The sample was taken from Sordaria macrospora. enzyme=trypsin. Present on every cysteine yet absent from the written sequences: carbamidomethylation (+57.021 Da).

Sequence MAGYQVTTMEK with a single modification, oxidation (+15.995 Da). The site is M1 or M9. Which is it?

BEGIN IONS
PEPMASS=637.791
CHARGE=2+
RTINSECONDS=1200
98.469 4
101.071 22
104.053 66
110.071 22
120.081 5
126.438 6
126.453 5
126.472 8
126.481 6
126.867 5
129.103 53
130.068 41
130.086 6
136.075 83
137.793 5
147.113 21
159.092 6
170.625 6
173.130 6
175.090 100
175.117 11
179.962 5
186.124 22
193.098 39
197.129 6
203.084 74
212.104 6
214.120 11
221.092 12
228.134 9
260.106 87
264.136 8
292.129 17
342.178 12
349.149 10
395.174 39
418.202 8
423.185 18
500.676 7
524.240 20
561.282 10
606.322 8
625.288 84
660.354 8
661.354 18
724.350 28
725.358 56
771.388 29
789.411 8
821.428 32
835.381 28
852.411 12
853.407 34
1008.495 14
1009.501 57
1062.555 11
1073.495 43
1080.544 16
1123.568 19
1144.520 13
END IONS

It sits on M9: MAGYQVTTM(ox)EK. M9 accounts for b2 at 203.084, b3 at 260.106 and y5 at 625.288, which M1 cannot do.

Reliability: high, 99%
Identified fragments: y1 (147.113), y3 (423.185), y4 (524.240), y5 (625.288), y6 (724.350), y7 (852.411), b2 (203.084), b3 (260.106), y1-H2O (129.103), y1-NH3 (130.086), y6-CH4SO (660.354), y7-NH3++ (418.202), y9-CH4SO (1008.495), a2 (175.090), internal GY-CO (193.098), internal GY (221.092), internal QV (228.134), internal YQ-CO (264.136), internal YQ (292.129), internal GYQ (349.149), Q immonium (101.071), M immonium (104.053), Y immonium (136.075)